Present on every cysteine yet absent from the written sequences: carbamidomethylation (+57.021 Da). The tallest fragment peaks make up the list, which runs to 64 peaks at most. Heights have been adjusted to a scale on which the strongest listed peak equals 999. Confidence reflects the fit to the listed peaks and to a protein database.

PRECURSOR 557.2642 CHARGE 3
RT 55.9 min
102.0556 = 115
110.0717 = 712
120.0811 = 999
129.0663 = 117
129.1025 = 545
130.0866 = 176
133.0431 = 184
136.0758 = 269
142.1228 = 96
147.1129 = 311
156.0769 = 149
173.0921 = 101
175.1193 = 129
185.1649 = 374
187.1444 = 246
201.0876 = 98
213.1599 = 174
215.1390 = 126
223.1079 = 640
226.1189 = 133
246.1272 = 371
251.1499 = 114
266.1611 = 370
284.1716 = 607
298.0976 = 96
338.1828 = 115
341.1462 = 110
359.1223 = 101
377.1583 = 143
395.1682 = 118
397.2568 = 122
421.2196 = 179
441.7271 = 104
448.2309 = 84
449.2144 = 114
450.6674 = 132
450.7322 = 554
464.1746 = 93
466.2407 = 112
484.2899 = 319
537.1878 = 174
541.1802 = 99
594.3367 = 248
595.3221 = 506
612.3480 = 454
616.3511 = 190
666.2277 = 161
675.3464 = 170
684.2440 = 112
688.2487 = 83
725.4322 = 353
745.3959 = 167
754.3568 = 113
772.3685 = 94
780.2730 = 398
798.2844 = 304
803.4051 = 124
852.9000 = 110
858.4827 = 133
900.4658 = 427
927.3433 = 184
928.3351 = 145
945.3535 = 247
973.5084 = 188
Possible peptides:
  EQHCENFLQSLHK 99%
Modifications: only the fixed ones
Chemical formula: C71H108N22O23S
Monoisotopic mass: 1668.7678 Da
Precursor error: +1.8 ppm
Bond coverage: 9 of 12
Taxon: Helicobacter cinaedi
Labelled peaks: y1 = 147.11; y2 = 284.17; y3 = 397.26; y4 = 484.29; y5 = 612.35; y6 = 725.43; b3 = 395.17; b5 = 684.24; b6 = 798.28; b7 = 945.35; y1-H2O = 129.10; y1-NH3 = 130.09; y2-H2O = 266.16; y5-H2O = 594.34; y5-NH3 = 595.32; b3-H2O = 377.16; b4-H2O = 537.19; b5-H2O = 666.23; b6-H2O = 780.27; b7-H2O = 927.34; b7-NH3 = 928.34; b7-H2O^2+ = 464.17; a1 = 102.06; int. LH = 251.15; int. HC = 298.10; int. SLH = 338.18; int. QSLH = 466.24; int. HCEN = 541.18; immonium H = 110.07; immonium F = 120.08; immonium C(cam) = 133.04

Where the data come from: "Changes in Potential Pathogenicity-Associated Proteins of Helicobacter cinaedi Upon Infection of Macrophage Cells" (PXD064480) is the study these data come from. Derived from Helicobacter cinaedi CCUG 18818 = ATCC BAA-847. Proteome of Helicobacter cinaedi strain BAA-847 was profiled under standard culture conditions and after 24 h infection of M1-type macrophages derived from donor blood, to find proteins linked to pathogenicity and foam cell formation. Bacterial cells lysed in SDS/urea, reduced with DTT, alkylated with iodoacetamide, trypsin digested, StageTip desalted; nanoLC on 50 cm C18 column, Q Exactive HF-X DDA top-15 HCD; Mascot and X! Tandem search. Digestion enzyme: trypsin.